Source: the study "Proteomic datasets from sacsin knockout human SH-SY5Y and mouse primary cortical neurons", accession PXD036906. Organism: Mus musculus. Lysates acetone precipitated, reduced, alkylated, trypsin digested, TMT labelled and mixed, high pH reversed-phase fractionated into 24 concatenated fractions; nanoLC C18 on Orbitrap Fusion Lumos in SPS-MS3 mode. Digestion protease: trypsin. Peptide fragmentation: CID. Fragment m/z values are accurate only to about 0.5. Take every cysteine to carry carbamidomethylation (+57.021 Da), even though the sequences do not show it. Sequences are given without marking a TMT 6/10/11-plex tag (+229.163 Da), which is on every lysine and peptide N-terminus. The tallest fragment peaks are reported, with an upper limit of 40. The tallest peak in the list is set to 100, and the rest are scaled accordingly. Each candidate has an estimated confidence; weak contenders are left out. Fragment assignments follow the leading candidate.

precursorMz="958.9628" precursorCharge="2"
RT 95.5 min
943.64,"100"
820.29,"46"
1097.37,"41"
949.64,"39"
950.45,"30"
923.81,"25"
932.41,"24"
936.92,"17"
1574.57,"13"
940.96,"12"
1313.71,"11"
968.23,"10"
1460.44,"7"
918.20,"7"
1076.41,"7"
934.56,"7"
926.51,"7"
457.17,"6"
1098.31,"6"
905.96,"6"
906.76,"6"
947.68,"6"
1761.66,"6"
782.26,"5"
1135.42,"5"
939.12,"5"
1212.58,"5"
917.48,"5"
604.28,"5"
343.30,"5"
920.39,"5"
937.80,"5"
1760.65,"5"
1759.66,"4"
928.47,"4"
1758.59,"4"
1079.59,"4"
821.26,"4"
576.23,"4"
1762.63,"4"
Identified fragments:
782.26 → y8
968.23 → y9
1097.37 → y10
1460.44 → y13
1574.57 → y14
343.30 → b1
457.17 → b2
604.28 → b3
820.29 → b5
1135.42 → b7
932.41 → b6-17
576.23 → a3
949.64 → p-18(2+)
821.26 → b5 iso1
1098.31 → y10 iso1
Candidate: LNFTDEWSSTASSSR (confidence 0.99)
Chemical formula: C79[13C]4H126N21[15N]O30; Monoisotopic mass: 1915.9115 Da; Error: -0.2 ppm; Bonds covered: 6 of 14; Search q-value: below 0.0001; Taxon: Mus musculus; Observed mass: 1915.911 Da